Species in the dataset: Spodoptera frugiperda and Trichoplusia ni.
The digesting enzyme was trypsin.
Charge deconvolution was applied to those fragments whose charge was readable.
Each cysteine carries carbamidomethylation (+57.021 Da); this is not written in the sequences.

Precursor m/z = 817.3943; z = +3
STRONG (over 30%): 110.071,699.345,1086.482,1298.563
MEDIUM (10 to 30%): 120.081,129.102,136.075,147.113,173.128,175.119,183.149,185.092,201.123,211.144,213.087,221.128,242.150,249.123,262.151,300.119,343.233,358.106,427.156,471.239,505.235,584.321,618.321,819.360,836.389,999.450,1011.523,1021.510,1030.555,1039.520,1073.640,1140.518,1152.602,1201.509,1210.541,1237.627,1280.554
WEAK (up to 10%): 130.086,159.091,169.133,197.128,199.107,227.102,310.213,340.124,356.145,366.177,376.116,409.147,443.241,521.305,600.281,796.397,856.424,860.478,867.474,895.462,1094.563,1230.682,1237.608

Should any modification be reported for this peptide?
Yes, report dioxidation on W16.

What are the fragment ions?
175.119 -> y1 +R, 262.151 -> y2 +S, 505.235 -> y4 +NE, 618.321 -> y5 +I, 836.389 -> y6 +W(diox), 999.450 -> y7 +Y, 1086.482 -> y8 +S, 1201.509 -> y9 +D, 1298.563 -> y10 +P, 471.239 -> b4, 584.321 -> b5 +L, 699.345 -> b6 +D, 796.397 -> b7 +P, 895.462 -> b8 +V, 1039.520 -> b10 +SG, 1152.602 -> b11 +L, 819.360 -> y6-NH3, 1280.554 -> y10-H2O, 1021.510 -> b10-H2O, 443.241 -> a4, 867.474 -> a8, 1011.523 -> a10, 169.133 -> internal-PV-CO, 183.149 -> internal-LP-CO, 185.092 -> internal-DP-CO, 197.128 -> internal-PV, 211.144 -> internal-LP, 213.087 -> internal-DP, 300.119 -> internal-PDS, 366.177 -> internal-HLD, 110.071 -> immonium H, 120.081 -> immonium F, 136.075 -> immonium Y, 159.091 -> immonium W

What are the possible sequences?
VSFHLDPVSGLPDSYW(diox)INESR - 90%